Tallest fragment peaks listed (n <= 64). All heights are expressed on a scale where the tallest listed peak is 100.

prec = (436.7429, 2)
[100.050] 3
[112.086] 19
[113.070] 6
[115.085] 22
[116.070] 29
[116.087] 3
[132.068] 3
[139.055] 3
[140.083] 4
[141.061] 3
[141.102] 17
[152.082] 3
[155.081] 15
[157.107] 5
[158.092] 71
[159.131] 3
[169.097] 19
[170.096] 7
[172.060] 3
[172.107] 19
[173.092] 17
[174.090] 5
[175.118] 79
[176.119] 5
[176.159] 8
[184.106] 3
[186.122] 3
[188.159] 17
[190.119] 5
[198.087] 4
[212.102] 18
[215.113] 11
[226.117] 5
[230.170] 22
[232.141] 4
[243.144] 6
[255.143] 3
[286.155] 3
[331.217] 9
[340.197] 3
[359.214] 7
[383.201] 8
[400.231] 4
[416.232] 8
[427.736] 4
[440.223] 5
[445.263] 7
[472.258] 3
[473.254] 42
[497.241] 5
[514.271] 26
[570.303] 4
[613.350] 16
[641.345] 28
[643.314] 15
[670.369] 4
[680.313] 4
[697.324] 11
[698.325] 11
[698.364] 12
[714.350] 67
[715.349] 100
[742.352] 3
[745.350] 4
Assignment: [+229.1629]-EGGPAGR [moderate, 75%] or [+229.1629]-EGGPGAR [very weak, 20%]
Measured neutral mass: 871.471 Da
Peak assignments (first sequence): 112.086 is immonium R-NH3, 157.107 is y1-H2O, 158.092 is y1-NH3, 175.118 is y1, 212.102 is internal-GGP, 215.113 is y2-NH3, 226.117 is internal-GPA, 230.170 is tag ion, 232.141 is y2, 286.155 is y3-NH3, 331.217 is a1, 359.214 is b1, 383.201 is y4-NH3, 400.231 is y4, 416.232 is b2, 427.736 is parent-H2O 2+, 440.223 is y5-NH3, 445.263 is a3, 473.254 is b3, 497.241 is y6-NH3, 514.271 is y6, 570.303 is b4, 613.350 is a5, 641.345 is b5, 670.369 is a6, 698.364 is b6

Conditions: Sample conditions: organism: Haematococcus pluvialis; material: extracellular vesicles from culture medium; treatment: high light (350 µmol/m2/s) and sodium acetate (45 mM) stress; extract: exosome protein extraction kit, tryptic peptides; method: TMT labelling, HPLC fractionation, LC-MS/MS. The sample was digested using trypsin.